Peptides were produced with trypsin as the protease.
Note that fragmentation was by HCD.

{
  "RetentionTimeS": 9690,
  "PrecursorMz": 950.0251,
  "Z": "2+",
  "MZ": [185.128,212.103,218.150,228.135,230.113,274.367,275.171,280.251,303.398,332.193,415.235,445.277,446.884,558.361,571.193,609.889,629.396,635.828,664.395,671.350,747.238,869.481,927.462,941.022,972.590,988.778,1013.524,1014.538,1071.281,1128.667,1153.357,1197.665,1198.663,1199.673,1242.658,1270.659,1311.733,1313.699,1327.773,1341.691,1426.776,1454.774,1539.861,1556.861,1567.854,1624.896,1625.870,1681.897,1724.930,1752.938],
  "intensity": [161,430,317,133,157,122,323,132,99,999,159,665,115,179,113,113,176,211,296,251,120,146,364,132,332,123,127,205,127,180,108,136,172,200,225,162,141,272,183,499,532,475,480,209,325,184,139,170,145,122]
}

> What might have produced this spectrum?
  GTALNDAQRPFVAILGGAK [0.99]

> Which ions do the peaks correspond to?
int. AL = 185.128, b3-18 = 212.103, y2 = 218.150, int. LN = 228.135, b3 = 230.113, y3 = 275.171, y4 = 332.193, int. PFVA = 415.235, y5 = 445.277, y6 = 558.361, y7 = 629.396, b12^2 = 635.828, y13^2 = 664.395, b13^2 = 671.350, b9 = 927.462, parent-18^2 = 941.022, y10 = 972.590, a12 = 1242.658, b12 = 1270.659, a13 = 1313.699, y13 = 1327.773, b13 = 1341.691, a14 = 1426.776, b14 = 1454.774, a15 = 1539.861, y15 = 1556.861, b15 = 1567.854, b16 = 1624.896, b17 = 1681.897, b18 = 1752.938

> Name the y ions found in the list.
y2, y3, y4, y5, y6, y7, y10, y13 and y15.

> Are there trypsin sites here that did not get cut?
Zero missed sites.